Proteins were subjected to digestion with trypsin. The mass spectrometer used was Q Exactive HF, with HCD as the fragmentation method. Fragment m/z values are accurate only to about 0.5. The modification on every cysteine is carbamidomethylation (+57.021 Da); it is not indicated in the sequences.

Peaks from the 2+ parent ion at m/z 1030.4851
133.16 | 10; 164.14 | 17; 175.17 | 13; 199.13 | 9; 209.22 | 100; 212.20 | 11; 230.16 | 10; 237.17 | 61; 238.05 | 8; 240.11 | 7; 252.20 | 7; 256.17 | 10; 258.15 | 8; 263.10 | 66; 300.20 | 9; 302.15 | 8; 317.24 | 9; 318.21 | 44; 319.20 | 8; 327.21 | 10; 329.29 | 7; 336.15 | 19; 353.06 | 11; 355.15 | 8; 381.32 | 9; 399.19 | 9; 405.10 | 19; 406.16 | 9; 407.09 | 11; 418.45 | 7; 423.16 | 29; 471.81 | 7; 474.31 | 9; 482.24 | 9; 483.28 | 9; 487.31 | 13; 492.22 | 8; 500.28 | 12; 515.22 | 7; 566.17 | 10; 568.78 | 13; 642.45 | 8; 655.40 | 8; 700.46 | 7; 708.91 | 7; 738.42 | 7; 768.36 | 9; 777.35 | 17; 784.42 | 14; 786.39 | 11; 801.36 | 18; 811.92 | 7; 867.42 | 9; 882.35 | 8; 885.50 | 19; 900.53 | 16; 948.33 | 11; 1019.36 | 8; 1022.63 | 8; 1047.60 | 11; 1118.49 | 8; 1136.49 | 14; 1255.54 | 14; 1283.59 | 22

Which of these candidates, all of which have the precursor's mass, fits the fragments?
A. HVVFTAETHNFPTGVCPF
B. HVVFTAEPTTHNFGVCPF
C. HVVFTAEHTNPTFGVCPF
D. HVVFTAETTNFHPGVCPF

A, HVVFTAETHNFPTGVCPF.

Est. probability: 0.99
Ions assigned:
a2	209.22
b2	237.17
y2	263.10
b3-H2O	318.21
b3	336.15
y3-H2O	405.10
y3	423.16
b4	483.28
b10^2+	568.78
b11^2+	642.45
b6	655.40
y7	777.35
b7	784.42
b8-H2O	867.42
b8	885.50
b9	1022.63
b10-H2O	1118.49
b10	1136.49
b11	1283.59